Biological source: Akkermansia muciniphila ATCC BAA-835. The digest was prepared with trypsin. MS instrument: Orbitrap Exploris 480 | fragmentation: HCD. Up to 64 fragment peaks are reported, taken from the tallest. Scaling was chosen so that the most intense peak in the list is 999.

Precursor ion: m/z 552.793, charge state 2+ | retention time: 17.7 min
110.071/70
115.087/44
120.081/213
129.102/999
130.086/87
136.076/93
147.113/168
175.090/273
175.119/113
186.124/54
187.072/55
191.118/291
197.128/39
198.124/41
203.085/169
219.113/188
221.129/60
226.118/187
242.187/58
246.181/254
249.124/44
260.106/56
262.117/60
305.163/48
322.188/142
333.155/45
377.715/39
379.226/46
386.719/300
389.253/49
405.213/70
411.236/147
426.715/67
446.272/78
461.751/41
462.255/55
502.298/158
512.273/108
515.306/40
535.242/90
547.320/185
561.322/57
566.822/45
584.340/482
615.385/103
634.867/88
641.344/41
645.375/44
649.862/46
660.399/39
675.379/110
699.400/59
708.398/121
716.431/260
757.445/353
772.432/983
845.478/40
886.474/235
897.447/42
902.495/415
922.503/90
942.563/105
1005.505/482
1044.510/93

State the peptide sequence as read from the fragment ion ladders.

The neutral mass is 1103.571 Da for the 2+ precursor at m/z 552.793.

Here is the y series, read from the C-terminus and starting from water plus a proton (19.018):
y1 147.113: +128.095 = K
y? 502.298: +355.185 = an unassigned stretch
y? 615.385: +113.087 = L/I
y? 716.431: +101.046 = T
y? 845.478: +129.047 = E
y? 902.495: +57.017 = G
y? 1005.505: +103.010 = C
What is left from the last y ion to MH+: 99.07 = V

Starting from a proton (1.007), the b series reads from the N-terminus:
b2 203.085: +202.078 = a mass that would fit A + M, or C + V, or D + S, or T + T
b3 260.106: +57.021 = G

Reading, N- to C-terminus: VCGETL<gap 355.185>K (unresolved stretches are given as masses). Mass does not tell L from I, so L stands for either.

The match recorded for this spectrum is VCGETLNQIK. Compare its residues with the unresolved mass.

NQI accounts for the 355.185 gap (calc. 355.186).
Total: 1103.564 Da calculated, 1103.571 Da from the precursor.

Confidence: 90%
Peak identities:
y1-H2O: 129.102
y1-NH3: 130.086
y1: 147.113
a2: 175.090
b2: 203.085
b3: 260.106
y4: 502.298
y5: 615.385
y6-NH3: 699.400
y6: 716.431
y7: 845.478
y8: 902.495
y9: 1005.505
Probably co-isolated: IKFTPQGKPVVTDVK [z=3] - b2 242.187, y2 246.181, b3 389.253, y4 462.255, y5 561.322, y7 757.445, b7 772.432, y9 942.563